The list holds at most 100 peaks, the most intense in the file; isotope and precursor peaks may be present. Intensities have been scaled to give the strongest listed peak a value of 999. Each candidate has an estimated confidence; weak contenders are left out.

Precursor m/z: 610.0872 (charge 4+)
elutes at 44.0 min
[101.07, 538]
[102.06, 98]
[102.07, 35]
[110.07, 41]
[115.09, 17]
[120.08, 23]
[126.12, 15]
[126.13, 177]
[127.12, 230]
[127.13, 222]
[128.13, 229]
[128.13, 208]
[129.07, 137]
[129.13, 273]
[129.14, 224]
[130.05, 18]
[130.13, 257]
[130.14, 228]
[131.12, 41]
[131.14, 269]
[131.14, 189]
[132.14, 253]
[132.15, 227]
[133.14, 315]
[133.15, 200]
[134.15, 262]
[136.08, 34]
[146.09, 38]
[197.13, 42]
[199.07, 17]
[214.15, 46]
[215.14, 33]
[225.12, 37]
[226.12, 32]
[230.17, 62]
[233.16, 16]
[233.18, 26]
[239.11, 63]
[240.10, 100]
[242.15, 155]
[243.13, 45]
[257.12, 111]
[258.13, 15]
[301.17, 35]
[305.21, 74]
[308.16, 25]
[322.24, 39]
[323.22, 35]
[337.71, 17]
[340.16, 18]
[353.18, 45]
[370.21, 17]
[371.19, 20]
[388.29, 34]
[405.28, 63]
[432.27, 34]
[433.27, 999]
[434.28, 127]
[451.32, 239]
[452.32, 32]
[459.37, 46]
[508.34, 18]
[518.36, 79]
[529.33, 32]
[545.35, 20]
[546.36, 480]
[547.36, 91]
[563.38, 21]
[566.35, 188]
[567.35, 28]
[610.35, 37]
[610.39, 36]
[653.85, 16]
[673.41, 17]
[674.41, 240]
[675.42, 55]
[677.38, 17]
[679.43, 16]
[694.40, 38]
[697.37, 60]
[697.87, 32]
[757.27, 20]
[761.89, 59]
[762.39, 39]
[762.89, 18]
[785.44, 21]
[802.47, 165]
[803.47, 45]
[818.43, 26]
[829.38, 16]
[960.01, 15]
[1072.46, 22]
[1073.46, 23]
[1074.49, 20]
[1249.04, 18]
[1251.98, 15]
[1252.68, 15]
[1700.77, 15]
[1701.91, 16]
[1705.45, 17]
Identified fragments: 451.32 is y1 +K[TMTpro], 566.35 is y2 +D, 694.40 is y3 +Q, 653.85 is y8++, 697.37 is y9++ +S, 761.89 is y10++ +E, 818.43 is y11++ +L, 433.27 is b1 +[TMTpro]-Q, 546.36 is b2 +I, 674.41 is b3 +Q, 802.47 is b4 +Q, 677.38 is y3-NH3, 529.33 is b2-NH3, 785.44 is b4-NH3, 405.28 is a1, 518.36 is a2, 214.15 is internal IQ-CO, 215.14 is internal LE-CO, 225.12 is internal LE-H2O, 242.15 is internal IQ, 243.13 is internal LE, 257.12 is internal QQ, 353.18 is internal QLE-H2O, 370.21 is internal IQQ, 371.19 is internal QLE, 101.07 is Imm-Q, 102.06 is Imm-E, 305.21 is tag ion, 126.12 is tag reporter, 126.13 is tag reporter, 127.12 is tag reporter, 127.13 is tag reporter, 128.13 is tag reporter, 128.13 is tag reporter, 129.13 is tag reporter, 129.14 is tag reporter, 130.13 is tag reporter, 130.14 is tag reporter, 131.14 is tag reporter, 131.14 is tag reporter, 132.14 is tag reporter, 132.15 is tag reporter, 133.14 is tag reporter, 133.15 is tag reporter, 134.15 is tag reporter, 102.07 is Imm-Q M+1, 258.13 is internal QQ M+1, 434.28 is b1 M+1, 452.32 is y1 M+1, 547.36 is b2 M+1, 567.35 is y2 M+1, 675.42 is b3 M+1, 697.87 is y9++ M+1, 762.39 is y10++ M+1, 762.89 is y10++ M+2, 803.47 is b4 M+1
Assignment: [TMTpro]-QIQQLESNNRDLQDK[TMTpro]
Est. probability: 99%
Modifications: a TMTpro tag on the N-terminus and a TMTpro tag on K15 | Calculated mass: 2436.3218 Da | Precursor mass error: -0.9 ppm | Bonds covered: 10 of 14 | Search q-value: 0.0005 | Precursor neutral mass: 2436.320 Da | Stretches of unproven order: N8-L12

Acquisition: Source organism: Homo sapiens. The sample: run type: fraction series; extract: whole proteome (no phospho-enrichment); tmt channels: vehicle (DMSO) or ALK inhibitor (AL1), monoculture or coculture with fibroblasts, 4 replicates each; fraction: 11. Digestion of the proteins employed trypsin. Spectra were acquired by HCD fragmentation; the instrument was Q Exactive.